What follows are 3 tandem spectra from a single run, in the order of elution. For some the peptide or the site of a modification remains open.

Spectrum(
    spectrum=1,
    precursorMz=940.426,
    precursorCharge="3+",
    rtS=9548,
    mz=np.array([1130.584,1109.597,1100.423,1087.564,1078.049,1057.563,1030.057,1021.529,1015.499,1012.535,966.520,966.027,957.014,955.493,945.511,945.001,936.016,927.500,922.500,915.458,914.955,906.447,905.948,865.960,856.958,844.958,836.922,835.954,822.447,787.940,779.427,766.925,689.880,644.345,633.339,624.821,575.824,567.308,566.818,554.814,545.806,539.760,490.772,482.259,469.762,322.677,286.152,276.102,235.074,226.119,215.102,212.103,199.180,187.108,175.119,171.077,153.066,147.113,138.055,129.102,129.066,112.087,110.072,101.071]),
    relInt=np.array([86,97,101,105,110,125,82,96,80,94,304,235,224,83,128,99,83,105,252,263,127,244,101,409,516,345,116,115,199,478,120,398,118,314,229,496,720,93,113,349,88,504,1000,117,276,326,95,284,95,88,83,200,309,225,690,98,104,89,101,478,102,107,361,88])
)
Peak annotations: [(175.119, "y1"), (644.345, "y5"), (322.677, "y5(2+)"), (539.760, "y8(2+)"), (624.821, "y10(2+)"), (836.922, "y14(2+)"), (129.066, "b2"), (276.102, "b3"), (286.152, "y2-H2O"), (490.772, "y8-H3PO4(2+)"), (575.824, "y10-H3PO4(2+)"), (633.339, "y11-H3PO4(2+)"), (689.880, "y12-H3PO4(2+)"), (787.940, "y14-H3PO4(2+)"), (914.955, "y16-H3PO4(2+)"), (212.103, "b3-CH4SO"), (101.071, "a2"), (112.087, "immonium R-NH3"), (915.458, "y16-H3PO4(2+) iso1")]
Likeliest peptide: AGM[+15.9949]SSNQSISS[+79.9663]PVLDAVPRT[+79.9663]PSRER picked at isotope +1 - 0.80; alternatively AGM[+15.9949]SSNQSIS[+79.9663]SPVLDAVPRT[+79.9663]PSRER picked at isotope +1 - 0.05; alternatively anything else - 0.15
Positional isomers that this scan does not fully resolve.

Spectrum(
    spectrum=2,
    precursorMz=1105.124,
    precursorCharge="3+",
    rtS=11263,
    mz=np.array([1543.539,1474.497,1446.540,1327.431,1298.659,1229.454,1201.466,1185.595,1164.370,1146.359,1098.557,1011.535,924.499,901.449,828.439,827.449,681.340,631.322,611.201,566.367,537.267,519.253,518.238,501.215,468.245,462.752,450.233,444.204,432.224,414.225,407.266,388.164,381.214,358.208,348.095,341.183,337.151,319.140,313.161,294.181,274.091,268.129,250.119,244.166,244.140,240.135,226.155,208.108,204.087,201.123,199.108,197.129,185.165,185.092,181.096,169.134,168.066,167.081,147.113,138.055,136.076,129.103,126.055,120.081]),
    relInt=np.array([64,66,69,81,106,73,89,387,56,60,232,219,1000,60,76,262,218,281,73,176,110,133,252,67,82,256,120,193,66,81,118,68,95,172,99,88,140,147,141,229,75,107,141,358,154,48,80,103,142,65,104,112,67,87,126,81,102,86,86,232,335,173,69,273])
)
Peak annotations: [(147.113, "y1"), (244.166, "y2"), (358.208, "y3"), (518.238, "y4"), (631.322, "y5"), (827.449, "y7"), (414.225, "y7(2+)"), (924.499, "y8"), (462.752, "y8(2+)"), (1011.535, "y9"), (1098.557, "y10"), (1185.595, "y11"), (1298.659, "y12"), (244.140, "b2"), (1164.370, "b11"), (1327.431, "b12"), (1474.497, "b13"), (129.103, "y1-H2O"), (226.155, "y2-H2O"), (341.183, "y3-NH3"), (501.215, "y4-NH3"), (313.161, "b3-H3PO4"), (444.204, "b4-H3PO4"), (611.201, "b5-H2O"), (1146.359, "b11-H2O"), (1229.454, "b12-H3PO4"), (1543.539, "b14-H2O"), (167.081, "int(SP-H2O)"), (169.134, "int(PV-CO)"), (181.096, "int(PT-H2O)"), (185.092, "int(SP)"), (197.129, "int(PV)"), (199.108, "int(PT)"), (201.123, "int(LS)"), (294.181, "int(PPV)"), (381.214, "int(SPPV)"), (388.164, "int(LC[+57.0215]N)"), (407.266, "int(PPVL)"), (681.340, "int(PPVLC[+57.0215]N)"), (120.081, "immonium F"), (136.076, "immonium Y")]
Likeliest peptide: RSS[+79.9663]MSSC[+57.0215]GSSGYFSSS[+79.9663]PTLSSSPPVLC[+57.0215]NPK picked at isotope +2 - 0.35; alternatively RS[+79.9663]SMSSC[+57.0215]GSSGYFSSS[+79.9663]PTLSSSPPVLC[+57.0215]NPK picked at isotope +2 - 0.15; alternatively RSS[+79.9663]MSSC[+57.0215]GSSGYFS[+79.9663]SSPTLSSSPPVLC[+57.0215]NPK picked at isotope +2 - 0.15; alternatively RSS[+79.9663]MSSC[+57.0215]GSSGYFSS[+79.9663]SPTLSSSPPVLC[+57.0215]NPK picked at isotope +2 - 0.10; alternatively anything else - 0.25
Positional isomers that this scan does not fully resolve.

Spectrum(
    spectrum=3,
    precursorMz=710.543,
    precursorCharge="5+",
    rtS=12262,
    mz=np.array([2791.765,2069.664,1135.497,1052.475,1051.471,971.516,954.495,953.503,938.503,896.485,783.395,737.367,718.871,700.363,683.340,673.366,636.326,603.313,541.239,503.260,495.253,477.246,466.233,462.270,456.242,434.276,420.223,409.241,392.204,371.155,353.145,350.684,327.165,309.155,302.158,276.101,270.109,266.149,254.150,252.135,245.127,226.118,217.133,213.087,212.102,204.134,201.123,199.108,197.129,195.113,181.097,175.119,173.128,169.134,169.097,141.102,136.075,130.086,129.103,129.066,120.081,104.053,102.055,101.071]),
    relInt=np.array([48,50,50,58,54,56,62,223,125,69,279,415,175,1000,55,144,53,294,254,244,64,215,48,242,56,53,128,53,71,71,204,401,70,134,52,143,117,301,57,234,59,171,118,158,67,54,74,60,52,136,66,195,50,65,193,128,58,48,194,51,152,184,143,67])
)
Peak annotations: [(175.119, "y1"), (603.313, "y5"), (302.158, "y5(2+)"), (700.363, "y6"), (350.684, "y6(2+)"), (129.066, "b2"), (276.101, "b3"), (541.239, "b6"), (737.367, "b8"), (683.340, "y6-NH3"), (783.395, "y7-H3PO4"), (392.204, "y7-H3PO4(2+)"), (896.485, "y8-H3PO4"), (953.503, "y9-H3PO4"), (718.871, "y14-H3PO4(2+)"), (212.102, "b3-CH4SO"), (309.155, "b4-CH4SO"), (477.246, "b6-CH4SO"), (673.366, "b8-CH4SO"), (101.071, "a2"), (141.102, "int(PA-CO)"), (169.097, "int(PA)"), (169.134, "int(PV-CO)"), (181.097, "int(TP-H2O)"), (195.113, "int(PP)"), (197.129, "int(PV)"), (199.108, "int(TP)"), (213.087, "int(PD)"), (226.118, "int(PAG)"), (252.135, "int(PPG)"), (266.149, "int(PPA)"), (270.109, "int(PDG)"), (327.165, "int(PAGT)"), (371.155, "int(PDGT)"), (420.223, "int(PAPPG)"), (462.270, "int(PPAPV)"), (495.253, "int(PAGTPA)"), (102.055, "immonium E"), (104.053, "immonium M")]
Likeliest peptide: GAM[+15.9949]PPAPVPAGTPAPPGPATMMPDGTLGLT[+79.9663]PPTTER picked at isotope +1 - 0.90
PTMs: oxidation on M3 and phosphorylation on T30; Intensity explained: 77%

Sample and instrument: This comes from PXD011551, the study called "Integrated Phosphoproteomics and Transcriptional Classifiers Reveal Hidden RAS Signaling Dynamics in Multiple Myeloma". Material from Homo sapiens was analysed. Cells lysed in guanidine HCl, trypsin digested, desalted on C18, phosphopeptides enriched by Fe3+-IMAC; nanoLC 3.5 h gradient on C18, Q Exactive Plus, data-dependent HCD, label-free. The sample: health: multiple myeloma; strain: MM.1S; extract: phosphopeptide enrichment (Fe3+-IMAC). Proteins were proteolysed with trypsin. Fragmentation: HCD; instrument: Q Exactive Plus.